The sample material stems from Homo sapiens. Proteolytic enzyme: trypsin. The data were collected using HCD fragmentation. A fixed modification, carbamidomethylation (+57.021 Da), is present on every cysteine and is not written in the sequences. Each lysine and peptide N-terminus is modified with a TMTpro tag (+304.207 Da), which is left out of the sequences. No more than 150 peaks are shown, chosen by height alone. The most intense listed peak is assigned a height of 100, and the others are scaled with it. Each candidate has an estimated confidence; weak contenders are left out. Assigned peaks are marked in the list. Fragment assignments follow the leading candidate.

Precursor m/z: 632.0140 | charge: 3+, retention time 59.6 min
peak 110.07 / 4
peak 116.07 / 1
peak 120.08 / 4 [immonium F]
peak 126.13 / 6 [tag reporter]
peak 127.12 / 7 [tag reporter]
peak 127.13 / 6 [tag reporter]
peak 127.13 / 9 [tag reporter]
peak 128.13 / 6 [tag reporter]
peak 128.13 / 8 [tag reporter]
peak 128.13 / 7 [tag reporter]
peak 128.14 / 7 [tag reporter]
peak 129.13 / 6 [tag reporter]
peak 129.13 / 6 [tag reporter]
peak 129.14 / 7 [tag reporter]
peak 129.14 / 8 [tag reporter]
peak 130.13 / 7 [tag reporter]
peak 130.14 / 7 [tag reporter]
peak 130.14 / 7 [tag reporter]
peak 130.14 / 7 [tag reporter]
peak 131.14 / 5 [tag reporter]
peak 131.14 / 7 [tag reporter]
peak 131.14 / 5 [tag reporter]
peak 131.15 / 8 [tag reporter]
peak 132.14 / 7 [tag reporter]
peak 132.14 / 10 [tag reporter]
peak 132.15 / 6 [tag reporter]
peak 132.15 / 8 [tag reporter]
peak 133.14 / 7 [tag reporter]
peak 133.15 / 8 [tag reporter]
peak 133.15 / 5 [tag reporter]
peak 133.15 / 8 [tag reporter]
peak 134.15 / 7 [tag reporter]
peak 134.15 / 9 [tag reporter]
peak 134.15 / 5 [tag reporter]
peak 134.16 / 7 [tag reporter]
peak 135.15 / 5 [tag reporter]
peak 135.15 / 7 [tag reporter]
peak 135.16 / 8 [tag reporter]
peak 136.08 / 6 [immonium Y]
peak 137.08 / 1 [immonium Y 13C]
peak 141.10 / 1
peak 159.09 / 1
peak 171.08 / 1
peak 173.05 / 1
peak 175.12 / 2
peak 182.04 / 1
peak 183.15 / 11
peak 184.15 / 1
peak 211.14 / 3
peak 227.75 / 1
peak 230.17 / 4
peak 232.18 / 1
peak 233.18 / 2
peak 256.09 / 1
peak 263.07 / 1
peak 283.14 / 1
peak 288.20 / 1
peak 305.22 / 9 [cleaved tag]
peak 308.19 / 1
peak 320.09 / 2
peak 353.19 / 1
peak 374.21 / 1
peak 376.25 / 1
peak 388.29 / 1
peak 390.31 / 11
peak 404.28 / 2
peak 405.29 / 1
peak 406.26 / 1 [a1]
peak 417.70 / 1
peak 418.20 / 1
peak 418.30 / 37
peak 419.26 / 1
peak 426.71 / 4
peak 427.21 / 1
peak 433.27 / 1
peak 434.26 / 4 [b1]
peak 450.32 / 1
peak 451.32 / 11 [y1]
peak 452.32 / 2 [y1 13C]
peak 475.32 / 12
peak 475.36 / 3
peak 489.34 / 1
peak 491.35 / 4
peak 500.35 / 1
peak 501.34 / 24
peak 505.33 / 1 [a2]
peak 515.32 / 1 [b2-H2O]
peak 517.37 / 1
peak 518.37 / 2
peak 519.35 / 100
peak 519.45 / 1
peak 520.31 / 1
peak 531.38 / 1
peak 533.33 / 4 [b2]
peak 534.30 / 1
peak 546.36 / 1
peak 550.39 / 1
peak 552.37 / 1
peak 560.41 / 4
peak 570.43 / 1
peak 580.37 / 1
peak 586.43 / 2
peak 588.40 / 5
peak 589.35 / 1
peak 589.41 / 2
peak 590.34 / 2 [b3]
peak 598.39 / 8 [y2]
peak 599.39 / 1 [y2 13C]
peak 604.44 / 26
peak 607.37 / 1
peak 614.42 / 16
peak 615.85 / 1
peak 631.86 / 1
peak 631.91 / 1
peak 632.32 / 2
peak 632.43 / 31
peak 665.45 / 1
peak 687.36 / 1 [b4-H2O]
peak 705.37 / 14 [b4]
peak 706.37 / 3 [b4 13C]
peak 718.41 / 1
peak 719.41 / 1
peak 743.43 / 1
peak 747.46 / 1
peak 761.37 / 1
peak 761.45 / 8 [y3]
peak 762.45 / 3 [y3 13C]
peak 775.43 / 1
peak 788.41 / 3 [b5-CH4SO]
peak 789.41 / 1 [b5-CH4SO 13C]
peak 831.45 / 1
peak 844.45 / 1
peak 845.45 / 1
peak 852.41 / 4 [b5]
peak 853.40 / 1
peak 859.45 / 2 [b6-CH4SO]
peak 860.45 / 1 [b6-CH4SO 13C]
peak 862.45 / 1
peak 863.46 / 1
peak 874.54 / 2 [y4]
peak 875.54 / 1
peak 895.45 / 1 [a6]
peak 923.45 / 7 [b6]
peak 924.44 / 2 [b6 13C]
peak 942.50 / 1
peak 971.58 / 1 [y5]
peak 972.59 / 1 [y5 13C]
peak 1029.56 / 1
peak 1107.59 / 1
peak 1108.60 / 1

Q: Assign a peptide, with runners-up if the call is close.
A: EVGDM[+15.9949]APIYFK
Estimated confidence: 99%